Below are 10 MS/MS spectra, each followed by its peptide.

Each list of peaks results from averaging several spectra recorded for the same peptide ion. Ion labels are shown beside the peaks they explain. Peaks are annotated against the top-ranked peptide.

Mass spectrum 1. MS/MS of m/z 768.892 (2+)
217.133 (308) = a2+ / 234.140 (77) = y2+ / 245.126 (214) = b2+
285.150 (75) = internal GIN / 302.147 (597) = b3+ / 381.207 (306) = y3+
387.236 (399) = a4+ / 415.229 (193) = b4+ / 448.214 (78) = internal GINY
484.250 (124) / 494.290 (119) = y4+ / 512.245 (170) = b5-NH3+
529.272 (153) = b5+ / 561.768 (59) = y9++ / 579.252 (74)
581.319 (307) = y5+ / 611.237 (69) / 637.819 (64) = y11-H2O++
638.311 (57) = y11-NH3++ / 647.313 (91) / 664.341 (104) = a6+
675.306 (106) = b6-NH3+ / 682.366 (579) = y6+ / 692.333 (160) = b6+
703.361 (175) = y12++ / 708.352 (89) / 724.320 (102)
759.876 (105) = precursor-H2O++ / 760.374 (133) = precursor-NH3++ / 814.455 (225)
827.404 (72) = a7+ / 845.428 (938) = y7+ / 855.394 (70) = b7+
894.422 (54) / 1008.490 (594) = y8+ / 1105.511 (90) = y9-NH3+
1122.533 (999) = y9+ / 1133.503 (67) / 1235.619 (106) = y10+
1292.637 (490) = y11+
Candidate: MLGINYYTSIFSK
Posterior probability: 0.99
Mods: none | Molecular formula: C72H109N15O20S | Monoisotopic mass: 1535.7694 Da | Order not fixed by the main ion series: S12-K13

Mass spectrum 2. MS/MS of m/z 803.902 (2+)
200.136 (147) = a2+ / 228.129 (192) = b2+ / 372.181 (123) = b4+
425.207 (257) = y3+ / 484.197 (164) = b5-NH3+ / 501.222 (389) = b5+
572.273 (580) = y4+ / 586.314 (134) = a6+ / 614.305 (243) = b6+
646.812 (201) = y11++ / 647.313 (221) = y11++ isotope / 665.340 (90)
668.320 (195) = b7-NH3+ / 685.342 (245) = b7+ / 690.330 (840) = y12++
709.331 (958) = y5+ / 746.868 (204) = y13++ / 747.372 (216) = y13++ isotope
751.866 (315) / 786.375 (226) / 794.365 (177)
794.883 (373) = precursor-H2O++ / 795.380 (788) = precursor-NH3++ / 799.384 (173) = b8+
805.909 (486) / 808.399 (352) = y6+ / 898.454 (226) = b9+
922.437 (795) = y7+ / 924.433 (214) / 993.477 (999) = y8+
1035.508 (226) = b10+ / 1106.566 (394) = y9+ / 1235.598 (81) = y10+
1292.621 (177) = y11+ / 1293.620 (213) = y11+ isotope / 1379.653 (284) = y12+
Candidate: NLSGELANVHFSYR
Posterior probability: 0.99
Mods: none | Molecular formula: C71H107N21O22 | Monoisotopic mass: 1605.7900 Da | Order not fixed by the main ion series: S12-R14

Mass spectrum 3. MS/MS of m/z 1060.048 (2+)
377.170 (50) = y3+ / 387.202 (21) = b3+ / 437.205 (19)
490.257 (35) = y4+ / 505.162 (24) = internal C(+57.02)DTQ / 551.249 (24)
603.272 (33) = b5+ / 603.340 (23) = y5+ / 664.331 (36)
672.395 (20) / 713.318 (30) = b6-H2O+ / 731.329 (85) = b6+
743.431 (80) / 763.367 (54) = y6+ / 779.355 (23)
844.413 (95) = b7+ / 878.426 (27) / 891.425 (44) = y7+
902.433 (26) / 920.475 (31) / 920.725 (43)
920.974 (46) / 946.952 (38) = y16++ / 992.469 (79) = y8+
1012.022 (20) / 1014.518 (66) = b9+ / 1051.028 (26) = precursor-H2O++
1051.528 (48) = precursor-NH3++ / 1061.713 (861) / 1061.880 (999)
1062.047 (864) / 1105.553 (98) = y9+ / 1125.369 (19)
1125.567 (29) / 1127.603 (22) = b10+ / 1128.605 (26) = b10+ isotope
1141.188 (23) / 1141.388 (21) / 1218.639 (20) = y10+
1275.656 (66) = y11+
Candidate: LIC(+57.02)DTQLGILTQC(+57.02)LLSDR
Posterior probability: 0.99
Mods: carbamidomethylation on C3 and carbamidomethylation on C13 | Molecular formula: C89H155N25O30S2 | Monoisotopic mass: 2118.0813 Da | Order not fixed by the main ion series: D4-T5, S16-R18

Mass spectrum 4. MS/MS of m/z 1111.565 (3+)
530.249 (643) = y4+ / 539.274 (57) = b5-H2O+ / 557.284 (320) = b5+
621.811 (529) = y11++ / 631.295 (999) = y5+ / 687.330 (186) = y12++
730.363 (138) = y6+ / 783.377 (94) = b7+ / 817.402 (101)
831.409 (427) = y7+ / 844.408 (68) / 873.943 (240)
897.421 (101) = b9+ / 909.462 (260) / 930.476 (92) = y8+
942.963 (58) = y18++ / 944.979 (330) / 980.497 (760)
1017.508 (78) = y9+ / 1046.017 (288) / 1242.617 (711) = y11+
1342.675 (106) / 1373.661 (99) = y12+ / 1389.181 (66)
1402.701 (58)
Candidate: LVNETPEGGPGGNILGQLAAAMPQSVTVTPEER
Posterior probability: 0.90
Mods: none | Molecular formula: C142H234N40O50S | Monoisotopic mass: 3331.6718 Da | Order not fixed by the main ion series: L1-T5, P6-E7, P10-L15, G16-A21, P23-Q24, P30-R33

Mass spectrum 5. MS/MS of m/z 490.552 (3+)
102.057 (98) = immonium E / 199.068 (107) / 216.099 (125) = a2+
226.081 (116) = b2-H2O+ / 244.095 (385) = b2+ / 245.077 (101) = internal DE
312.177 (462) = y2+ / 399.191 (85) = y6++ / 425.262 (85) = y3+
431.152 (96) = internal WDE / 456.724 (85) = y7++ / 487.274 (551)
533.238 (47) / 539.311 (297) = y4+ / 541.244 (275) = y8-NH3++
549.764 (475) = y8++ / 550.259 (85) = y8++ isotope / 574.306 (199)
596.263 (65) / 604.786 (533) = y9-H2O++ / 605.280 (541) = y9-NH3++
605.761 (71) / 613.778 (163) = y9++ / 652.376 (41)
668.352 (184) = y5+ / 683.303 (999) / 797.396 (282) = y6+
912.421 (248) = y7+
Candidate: NEQWDEENLHR
Posterior probability: 0.99
Mods: none | Molecular formula: C61H88N20O23 | Monoisotopic mass: 1468.6331 Da | Order not fixed by the main ion series: N1-E2, H10-R11

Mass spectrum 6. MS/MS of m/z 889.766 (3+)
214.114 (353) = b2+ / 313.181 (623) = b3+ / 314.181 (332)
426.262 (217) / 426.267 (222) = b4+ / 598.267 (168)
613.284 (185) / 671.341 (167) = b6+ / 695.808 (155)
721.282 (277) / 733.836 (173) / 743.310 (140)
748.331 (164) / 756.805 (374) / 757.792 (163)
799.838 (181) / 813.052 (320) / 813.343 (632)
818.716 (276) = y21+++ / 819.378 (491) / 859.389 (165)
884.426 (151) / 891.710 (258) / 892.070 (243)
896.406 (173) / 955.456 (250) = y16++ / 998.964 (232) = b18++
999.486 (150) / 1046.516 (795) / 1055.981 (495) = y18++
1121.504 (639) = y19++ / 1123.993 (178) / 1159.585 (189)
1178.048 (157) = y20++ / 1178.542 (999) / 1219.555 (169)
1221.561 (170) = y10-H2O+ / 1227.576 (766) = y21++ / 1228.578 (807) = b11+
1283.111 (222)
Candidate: NVVIMNSENVQEADRPAEGYYIR
Posterior probability: 0.90
Mods: none | Molecular formula: C114H179N33O39S | Monoisotopic mass: 2666.2759 Da | Order not fixed by the main ion series: N1-V2, E8-Q11, E12-E18, G19-R23

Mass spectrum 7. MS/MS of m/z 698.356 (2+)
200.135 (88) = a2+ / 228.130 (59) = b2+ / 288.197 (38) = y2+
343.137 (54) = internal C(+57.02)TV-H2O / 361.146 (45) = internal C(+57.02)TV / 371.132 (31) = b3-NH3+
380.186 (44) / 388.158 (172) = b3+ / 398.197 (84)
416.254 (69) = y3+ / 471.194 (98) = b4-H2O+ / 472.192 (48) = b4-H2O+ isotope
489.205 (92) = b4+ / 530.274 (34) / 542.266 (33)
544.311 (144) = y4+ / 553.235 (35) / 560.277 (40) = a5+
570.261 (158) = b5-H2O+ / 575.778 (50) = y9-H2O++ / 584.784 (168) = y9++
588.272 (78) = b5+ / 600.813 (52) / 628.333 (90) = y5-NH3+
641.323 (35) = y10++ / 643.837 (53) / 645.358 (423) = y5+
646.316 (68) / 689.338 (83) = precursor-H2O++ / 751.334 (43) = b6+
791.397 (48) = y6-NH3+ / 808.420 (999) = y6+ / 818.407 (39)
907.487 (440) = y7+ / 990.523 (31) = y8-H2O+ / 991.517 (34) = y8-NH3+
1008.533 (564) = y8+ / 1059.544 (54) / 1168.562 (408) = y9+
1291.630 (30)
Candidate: NLC(+57.02)TVYTQQIR
Posterior probability: 0.99
Mods: carbamidomethylation on C3 | Molecular formula: C59H98N18O19S | Monoisotopic mass: 1394.6976 Da | Order not fixed by the main ion series: I10-R11

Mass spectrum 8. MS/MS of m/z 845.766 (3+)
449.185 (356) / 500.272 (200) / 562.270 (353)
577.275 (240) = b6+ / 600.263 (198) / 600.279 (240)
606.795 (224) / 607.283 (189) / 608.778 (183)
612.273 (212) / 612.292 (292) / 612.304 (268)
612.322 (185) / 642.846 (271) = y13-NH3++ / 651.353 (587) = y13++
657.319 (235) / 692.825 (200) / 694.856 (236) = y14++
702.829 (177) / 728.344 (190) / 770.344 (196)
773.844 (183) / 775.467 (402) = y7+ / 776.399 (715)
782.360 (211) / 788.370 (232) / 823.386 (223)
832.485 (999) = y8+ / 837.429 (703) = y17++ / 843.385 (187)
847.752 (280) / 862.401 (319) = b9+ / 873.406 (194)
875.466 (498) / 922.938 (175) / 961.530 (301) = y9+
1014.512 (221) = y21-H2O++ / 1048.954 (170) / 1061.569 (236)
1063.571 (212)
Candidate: LSTTSSSPTPSTSPAATEGPYLAALK
Posterior probability: 0.90
Mods: none | Molecular formula: C110H179N27O41 | Monoisotopic mass: 2534.2752 Da | Order not fixed by the main ion series: L1-S6, S7-T9, P10-T12, P14-T17, P20-K26

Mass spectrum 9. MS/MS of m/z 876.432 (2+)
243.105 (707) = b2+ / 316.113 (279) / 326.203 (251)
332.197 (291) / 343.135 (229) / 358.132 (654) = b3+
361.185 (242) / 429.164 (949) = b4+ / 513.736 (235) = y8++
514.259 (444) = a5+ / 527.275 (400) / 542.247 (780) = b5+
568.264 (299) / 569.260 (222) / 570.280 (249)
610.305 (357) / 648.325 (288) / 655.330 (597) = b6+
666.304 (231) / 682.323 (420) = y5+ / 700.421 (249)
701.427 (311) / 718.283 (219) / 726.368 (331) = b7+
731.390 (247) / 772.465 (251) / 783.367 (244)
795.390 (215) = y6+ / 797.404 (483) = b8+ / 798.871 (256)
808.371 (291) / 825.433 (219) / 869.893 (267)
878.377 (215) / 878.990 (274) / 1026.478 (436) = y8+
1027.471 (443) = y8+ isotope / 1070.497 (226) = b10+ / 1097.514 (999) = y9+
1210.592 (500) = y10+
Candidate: NQDAILAAC(+57.02)LYIAC(+57.02)R
Posterior probability: 0.99
Mods: carbamidomethylation on C9 and carbamidomethylation on C14 | Molecular formula: C74H122N22O23S2 | Monoisotopic mass: 1750.8495 Da | Order not fixed by the main ion series: N1-Q2, Y11-R15

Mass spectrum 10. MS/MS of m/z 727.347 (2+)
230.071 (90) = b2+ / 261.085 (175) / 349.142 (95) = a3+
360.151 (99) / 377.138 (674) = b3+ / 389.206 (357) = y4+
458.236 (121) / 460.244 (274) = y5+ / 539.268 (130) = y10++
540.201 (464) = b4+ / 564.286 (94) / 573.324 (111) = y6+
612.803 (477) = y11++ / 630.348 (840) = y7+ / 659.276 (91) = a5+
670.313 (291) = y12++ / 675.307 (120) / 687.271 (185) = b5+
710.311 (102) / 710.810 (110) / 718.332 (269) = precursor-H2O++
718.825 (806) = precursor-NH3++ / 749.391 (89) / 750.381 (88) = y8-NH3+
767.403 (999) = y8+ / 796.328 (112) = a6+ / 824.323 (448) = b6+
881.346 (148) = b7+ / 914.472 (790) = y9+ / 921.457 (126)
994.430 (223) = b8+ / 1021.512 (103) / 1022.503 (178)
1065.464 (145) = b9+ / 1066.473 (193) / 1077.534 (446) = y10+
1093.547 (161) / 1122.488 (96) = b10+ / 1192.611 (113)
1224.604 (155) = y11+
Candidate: NDFYFHGLAGQGK
Posterior probability: 0.99
Mods: none | Molecular formula: C67H92N18O19 | Monoisotopic mass: 1452.6786 Da | Order not fixed by the main ion series: Q11-K13

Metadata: The sample comes from Zea mays. Ion dissociation was performed by CID.